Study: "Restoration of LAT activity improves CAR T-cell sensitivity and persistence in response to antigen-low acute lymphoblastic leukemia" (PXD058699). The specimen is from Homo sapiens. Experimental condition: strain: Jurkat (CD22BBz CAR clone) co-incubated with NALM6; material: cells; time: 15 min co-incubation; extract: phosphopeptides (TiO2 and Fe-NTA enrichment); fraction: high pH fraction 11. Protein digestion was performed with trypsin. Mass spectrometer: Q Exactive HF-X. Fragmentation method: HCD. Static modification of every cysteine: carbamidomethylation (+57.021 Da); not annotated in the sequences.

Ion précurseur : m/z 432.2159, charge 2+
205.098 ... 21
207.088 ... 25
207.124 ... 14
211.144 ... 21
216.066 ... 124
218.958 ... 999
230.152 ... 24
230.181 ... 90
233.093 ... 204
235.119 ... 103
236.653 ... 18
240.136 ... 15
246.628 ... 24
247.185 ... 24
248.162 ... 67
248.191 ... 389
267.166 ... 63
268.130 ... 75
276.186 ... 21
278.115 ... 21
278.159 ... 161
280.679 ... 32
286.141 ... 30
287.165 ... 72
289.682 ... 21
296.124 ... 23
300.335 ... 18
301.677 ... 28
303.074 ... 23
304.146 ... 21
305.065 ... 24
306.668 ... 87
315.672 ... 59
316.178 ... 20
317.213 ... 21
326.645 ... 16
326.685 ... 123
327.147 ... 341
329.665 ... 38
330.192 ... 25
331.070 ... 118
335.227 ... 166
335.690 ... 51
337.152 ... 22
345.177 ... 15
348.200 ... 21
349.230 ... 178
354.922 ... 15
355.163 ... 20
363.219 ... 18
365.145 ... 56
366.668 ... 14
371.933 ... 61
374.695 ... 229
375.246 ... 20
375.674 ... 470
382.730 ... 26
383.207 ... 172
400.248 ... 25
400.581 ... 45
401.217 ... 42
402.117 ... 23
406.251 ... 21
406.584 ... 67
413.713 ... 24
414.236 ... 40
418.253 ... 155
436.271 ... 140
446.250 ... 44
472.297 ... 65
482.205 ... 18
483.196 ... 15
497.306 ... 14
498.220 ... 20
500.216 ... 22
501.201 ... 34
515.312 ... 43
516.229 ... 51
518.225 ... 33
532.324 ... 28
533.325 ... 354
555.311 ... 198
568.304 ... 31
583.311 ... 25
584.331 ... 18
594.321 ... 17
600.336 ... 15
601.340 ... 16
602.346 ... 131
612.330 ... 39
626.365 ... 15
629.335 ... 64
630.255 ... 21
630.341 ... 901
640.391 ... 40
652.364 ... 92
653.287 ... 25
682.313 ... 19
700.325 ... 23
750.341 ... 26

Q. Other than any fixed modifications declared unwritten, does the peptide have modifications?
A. Yep: phosphorylation on S4 and a heavy SILAC label on R7.

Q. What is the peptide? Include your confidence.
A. {"IPHS(ph)PAR(+6)": 0.95}

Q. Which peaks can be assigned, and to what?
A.
b2	211.144
y5-H3PO4²⁺	278.159
y6-H3PO4²⁺	326.685
y5²⁺	327.147
b3-H2O	330.192
b3	348.200
y3	349.230
y6-H2O²⁺	366.668
y6²⁺	375.674
int. PHS(ph)	402.117
y4-H3PO4	418.253
y4-H2O	498.220
y4	516.229
y5-H3PO4	555.311
y6-H3PO4	652.364
y5	653.287
y6	750.341

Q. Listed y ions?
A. y3, y4, y5 and y6.

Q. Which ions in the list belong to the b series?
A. b2 and b3.